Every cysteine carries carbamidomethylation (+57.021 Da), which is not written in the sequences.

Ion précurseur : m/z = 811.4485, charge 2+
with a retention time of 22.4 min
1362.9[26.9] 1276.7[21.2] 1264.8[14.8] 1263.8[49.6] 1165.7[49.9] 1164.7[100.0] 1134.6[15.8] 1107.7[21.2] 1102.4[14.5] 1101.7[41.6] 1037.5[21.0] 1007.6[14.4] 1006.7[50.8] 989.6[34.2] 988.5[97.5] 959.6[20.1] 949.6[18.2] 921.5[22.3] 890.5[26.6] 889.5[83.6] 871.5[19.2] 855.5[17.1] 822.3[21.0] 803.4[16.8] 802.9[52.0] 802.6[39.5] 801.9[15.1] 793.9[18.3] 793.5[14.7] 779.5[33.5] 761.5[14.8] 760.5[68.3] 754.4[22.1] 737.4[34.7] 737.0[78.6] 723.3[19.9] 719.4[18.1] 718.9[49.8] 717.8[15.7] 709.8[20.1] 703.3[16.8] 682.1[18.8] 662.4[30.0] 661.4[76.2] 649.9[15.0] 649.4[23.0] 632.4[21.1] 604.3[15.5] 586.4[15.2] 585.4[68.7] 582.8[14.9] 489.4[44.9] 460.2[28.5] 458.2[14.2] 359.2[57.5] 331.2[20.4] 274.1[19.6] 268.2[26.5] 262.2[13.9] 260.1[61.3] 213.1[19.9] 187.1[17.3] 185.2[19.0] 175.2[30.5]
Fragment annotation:
y_1 +R: 175.2
y_2 +S: 262.2
y_5 +PII: 585.4
y_7 +GH: 779.5
y_9 +GL: 949.6
y_10 +G: 1006.7
y_11 +T: 1107.7
y_12 +G: 1164.7
y_12(2+): 582.8
y_13 +V: 1263.8
y_13(2+): 632.4
y_14 +V: 1362.9
y_14(2+): 682.1
b_2 +VC: 260.1
b_3 +V: 359.2
b_4 +V: 458.2
b_11: 1037.5
b_12 +P: 1134.6
a_3: 331.2
precursor-18(2+): 802.6
y_5 M+1: 586.4
y_10 M+1: 1007.6
y_12 M+1: 1165.7
y_13 M+1: 1264.8
Rank 1: VCVVGTGGLGHPIISR
Probability: 0.99
Elemental formula: C70H120N22O20S; Monoisotopic mass: 1620.8770 Da; Mass error: +3.4 ppm; From protein: UBA/THIF-type NAD/FAD binding protein (Nmar_1548, A9A4Z0); Protein positions: 126-141; Measured neutral mass: 1620.882 Da; Stretches of unproven order: V1-C2, G8-L9, G10-H11

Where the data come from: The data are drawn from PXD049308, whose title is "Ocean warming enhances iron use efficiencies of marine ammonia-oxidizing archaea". The sample was obtained from Nitrosopumilus maritimus SCM1. The sample: strain: SCM1; material: whole cells; medium: trace metal clean medium with 1 mM ammonia. The sample was digested using trypsin. Tandem mass spectra were obtained on Orbitrap Fusion. The fragment scans are low resolution (about ±0.5 m/z).